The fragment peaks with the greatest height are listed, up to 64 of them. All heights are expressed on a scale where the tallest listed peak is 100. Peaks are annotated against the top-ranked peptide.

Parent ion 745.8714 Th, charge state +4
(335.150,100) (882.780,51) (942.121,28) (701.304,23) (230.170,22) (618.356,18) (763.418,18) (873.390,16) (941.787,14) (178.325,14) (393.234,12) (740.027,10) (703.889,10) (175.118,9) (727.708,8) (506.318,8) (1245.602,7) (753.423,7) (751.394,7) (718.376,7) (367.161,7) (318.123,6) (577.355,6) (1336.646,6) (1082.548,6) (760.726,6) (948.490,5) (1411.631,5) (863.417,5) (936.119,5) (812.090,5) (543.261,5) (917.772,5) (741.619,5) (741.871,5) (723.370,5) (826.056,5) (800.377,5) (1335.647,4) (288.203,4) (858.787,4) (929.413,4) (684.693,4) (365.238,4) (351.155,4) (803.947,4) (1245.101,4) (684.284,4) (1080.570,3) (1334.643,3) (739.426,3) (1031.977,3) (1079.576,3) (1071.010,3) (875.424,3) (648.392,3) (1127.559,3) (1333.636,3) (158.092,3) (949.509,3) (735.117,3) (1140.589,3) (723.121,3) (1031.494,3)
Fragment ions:
  175.118 y1
  335.150 y2
  701.304 y6
  351.155 y6^2
  800.377 y7
  929.413 y8
  543.261 y9^2
  873.390 y15^2
  740.027 y17^3
  863.417 y21^3
  393.234 b1
  506.318 b2
  577.355 b3
  648.392 b4
  763.418 b5
  618.356 b7^2
  703.889 b9^2
  753.423 b10^2
  803.947 b11^2
  948.490 b13^2
  684.693 b14^3
  727.708 b15^3
  1140.589 b16^2
  760.726 b16^3
  812.090 b18^3
  882.780 b20^3
  936.119 b21^3
  158.092 y1-NH3
  318.123 y2-NH3
  684.284 y6-NH3
  1082.548 b15-NH3^2
  365.238 a1
  741.619 precursor-NH3^4
  367.161 internal PGPD
  230.170 whole tag
  741.871 precursor-NH3^4+i
Call: (+229.16)-YLAADK(+229.16)DGNVTC(+57.02)EREVPGPDC(+57.02)R 99%
Modified residues: a TMT 6/10/11-plex tag on the N-terminus, a TMT 6/10/11-plex tag on K6, carbamidomethylation on C12 and carbamidomethylation on C21
Chemical formula: C119[13C]8H204N34[15N]2O42S2
Calculated monoisotopic mass: 2979.4584 Da
Explained intensity: 72%
Bond coverage: 16 of 21
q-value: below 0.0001
Protein: Fascin (FSCN1, Q16658)
Location: 69-90
Neutral mass: 2979.456 Da
Residues whose order the peaks leave open: K6-D7, G8-N9, C12-E13, P17-G18, P19-D20

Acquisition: Source organism: Homo sapiens. Conditions of this sample: material: cultured cells. Digestion of the proteins employed trypsin. Acquisition details: instrument Orbitrap Fusion Lumos, fragmentation HCD.